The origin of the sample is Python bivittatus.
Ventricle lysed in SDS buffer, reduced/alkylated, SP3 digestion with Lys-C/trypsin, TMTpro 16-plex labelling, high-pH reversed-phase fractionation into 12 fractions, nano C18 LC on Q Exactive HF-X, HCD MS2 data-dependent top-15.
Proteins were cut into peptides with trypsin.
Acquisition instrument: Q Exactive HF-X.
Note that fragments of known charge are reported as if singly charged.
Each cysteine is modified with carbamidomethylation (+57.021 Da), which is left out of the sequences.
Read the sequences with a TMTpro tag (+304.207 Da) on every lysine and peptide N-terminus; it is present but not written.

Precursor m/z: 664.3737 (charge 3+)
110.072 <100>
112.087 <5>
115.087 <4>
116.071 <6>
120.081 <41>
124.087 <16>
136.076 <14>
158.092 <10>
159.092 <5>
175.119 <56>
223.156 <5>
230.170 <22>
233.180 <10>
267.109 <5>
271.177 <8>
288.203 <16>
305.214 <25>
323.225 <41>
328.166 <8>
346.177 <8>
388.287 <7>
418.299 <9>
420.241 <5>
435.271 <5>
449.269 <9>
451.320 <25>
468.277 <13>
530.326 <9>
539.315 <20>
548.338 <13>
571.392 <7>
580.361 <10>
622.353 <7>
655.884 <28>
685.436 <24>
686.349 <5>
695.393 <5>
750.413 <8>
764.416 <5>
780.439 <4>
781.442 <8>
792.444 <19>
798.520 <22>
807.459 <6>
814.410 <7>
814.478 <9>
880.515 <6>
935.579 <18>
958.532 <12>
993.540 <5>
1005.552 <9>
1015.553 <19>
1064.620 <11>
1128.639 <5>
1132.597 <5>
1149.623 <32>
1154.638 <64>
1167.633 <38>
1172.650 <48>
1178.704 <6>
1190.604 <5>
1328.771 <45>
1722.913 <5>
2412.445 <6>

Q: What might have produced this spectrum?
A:
* YAM[+15.9949]QLEHLNGILLR (0.99)

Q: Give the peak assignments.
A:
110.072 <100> [imm(H)]
112.087 <5> [imm(R-NH3)]
115.087 <4> [unassigned]
116.071 <6> [unassigned]
120.081 <41> [unassigned]
124.087 <16> [unassigned]
136.076 <14> [imm(Y)]
158.092 <10> [y1-NH3]
159.092 <5> [unassigned]
175.119 <56> [y1]
223.156 <5> [unassigned]
230.170 <22> [unassigned]
233.180 <10> [unassigned]
267.109 <5> [unassigned]
271.177 <8> [y2-NH3]
288.203 <16> [y2]
305.214 <25> [cleaved tag]
323.225 <41> [unassigned]
328.166 <8> [unassigned]
346.177 <8> [unassigned]
388.287 <7> [unassigned]
418.299 <9> [unassigned]
420.241 <5> [unassigned]
435.271 <5> [unassigned]
449.269 <9> [unassigned]
451.320 <25> [unassigned]
468.277 <13> [b1]
530.326 <9> [unassigned]
539.315 <20> [b2]
548.338 <13> [unassigned]
571.392 <7> [y5]
580.361 <10> [unassigned]
622.353 <7> [b3-CH4SO]
655.884 <28> [unassigned]
685.436 <24> [y6]
686.349 <5> [b3]
695.393 <5> [unassigned]
750.413 <8> [b4-CH4SO]
764.416 <5> [unassigned]
780.439 <4> [unassigned]
781.442 <8> [unassigned]
792.444 <19> [unassigned]
798.520 <22> [y7]
807.459 <6> [unassigned]
814.410 <7> [b4]
814.478 <9> [unassigned]
880.515 <6> [unassigned]
935.579 <18> [y8]
958.532 <12> [unassigned]
993.540 <5> [unassigned]
1005.552 <9> [unassigned]
1015.553 <19> [unassigned]
1064.620 <11> [y9]
1128.639 <5> [unassigned]
1132.597 <5> [unassigned]
1149.623 <32> [unassigned]
1154.638 <64> [unassigned]
1167.633 <38> [unassigned]
1172.650 <48> [unassigned]
1178.704 <6> [unassigned]
1190.604 <5> [unassigned]
1328.771 <45> [unassigned]
1722.913 <5> [unassigned]
2412.445 <6> [unassigned]